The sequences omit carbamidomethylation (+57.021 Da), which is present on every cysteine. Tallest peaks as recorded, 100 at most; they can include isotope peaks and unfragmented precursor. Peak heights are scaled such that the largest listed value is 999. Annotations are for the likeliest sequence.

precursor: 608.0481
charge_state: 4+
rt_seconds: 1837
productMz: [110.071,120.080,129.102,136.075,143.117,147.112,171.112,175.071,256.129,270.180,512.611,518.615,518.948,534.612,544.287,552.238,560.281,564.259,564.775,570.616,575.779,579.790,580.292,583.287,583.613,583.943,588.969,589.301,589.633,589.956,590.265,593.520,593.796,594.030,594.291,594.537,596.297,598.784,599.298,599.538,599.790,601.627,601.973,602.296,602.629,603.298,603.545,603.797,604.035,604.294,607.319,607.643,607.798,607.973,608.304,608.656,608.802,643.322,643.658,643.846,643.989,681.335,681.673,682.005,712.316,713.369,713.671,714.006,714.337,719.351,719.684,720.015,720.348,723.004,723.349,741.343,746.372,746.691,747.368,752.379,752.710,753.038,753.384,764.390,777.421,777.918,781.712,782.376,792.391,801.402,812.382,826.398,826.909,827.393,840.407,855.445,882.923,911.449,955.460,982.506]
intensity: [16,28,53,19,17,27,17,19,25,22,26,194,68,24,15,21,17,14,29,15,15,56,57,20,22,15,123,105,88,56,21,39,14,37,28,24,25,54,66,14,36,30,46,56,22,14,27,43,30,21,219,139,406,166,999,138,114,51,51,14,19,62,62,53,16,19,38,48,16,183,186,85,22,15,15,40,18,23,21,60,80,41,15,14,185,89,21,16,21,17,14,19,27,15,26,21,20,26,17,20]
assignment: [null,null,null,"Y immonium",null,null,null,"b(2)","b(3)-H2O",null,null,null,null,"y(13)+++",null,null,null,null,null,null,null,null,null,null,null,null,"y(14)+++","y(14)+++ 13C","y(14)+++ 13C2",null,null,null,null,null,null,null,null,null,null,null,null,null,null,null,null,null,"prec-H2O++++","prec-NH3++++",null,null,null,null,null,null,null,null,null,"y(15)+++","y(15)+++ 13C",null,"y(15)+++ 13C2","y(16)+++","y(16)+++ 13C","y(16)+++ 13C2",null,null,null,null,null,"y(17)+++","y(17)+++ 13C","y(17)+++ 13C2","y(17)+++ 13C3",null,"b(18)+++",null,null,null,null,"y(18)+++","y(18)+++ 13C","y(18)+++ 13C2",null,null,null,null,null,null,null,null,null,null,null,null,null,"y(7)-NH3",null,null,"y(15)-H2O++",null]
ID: SSVNNYYTLETERPLDRESR
Confidence in the match: very likely, 90%
PTMs: none; Chemical formula: C102H161N31O38; Monoisotopic mass: 2428.1619 Da; Intensity explained: 25%; Observed mass: 2428.163 Da; Residues the ladder does not order: T8-E18, S19-R20

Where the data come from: Recorded for this sample: run type: standard. Fragmentation mode: HCD. Origin: chemical peptide synthesis.